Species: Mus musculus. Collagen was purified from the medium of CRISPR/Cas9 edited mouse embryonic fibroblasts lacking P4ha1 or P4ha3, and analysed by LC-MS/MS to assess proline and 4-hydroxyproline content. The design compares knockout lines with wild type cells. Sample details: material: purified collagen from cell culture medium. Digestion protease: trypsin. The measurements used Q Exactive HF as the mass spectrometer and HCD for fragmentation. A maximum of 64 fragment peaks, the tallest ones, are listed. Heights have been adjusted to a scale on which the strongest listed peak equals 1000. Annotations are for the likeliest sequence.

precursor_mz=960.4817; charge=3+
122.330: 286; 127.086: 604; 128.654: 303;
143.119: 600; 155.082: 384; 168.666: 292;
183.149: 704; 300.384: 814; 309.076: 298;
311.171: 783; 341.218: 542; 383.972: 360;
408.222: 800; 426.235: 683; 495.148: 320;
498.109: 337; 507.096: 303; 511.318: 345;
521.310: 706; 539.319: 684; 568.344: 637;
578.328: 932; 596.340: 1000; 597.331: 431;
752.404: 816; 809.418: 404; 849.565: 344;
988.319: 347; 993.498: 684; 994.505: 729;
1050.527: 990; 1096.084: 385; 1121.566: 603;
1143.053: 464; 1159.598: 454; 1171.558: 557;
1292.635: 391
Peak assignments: y8+ 752.404 | y9+ +G 809.418 | y11+ +PS 993.498 | y12+ +G 1050.527 | y13+ +A 1121.566 | b5+ 426.235 | b6+ +I 539.319 | b7+ +G 596.340 | b14+ 1159.598 | b4-H2O+ 311.171 | b5-H2O+ 408.222 | b6-H2O+ 521.310 | b7-H2O+ 578.328 | a2+ 143.119 | a6+ 511.318 | a7+ 568.344 | int. GP-CO 127.086 | int. GP 155.082 | y11+ M+1 994.505
Assignment: GLTGPIGPP(ox)GPAGAP(ox)GDKGEAGPSGPPGPTGAR, very low, 30%; else something else, medium, 70%